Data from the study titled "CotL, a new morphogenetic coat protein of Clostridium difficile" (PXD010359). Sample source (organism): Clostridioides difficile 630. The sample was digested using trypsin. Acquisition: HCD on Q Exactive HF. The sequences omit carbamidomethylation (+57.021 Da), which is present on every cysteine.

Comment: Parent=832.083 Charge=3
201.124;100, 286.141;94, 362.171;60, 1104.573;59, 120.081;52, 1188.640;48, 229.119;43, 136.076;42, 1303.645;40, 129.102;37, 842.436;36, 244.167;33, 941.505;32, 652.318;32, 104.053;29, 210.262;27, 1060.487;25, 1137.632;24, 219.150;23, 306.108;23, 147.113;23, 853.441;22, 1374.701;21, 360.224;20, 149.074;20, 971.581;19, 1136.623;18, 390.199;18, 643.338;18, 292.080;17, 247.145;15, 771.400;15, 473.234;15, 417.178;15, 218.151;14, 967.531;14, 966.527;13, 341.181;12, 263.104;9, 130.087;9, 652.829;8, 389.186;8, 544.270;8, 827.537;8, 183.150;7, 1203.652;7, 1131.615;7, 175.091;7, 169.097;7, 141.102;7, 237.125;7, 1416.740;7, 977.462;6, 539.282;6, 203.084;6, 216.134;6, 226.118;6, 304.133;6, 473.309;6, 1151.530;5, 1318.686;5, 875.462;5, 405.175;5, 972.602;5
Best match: no reliable match
Observed mass: 2493.227 Da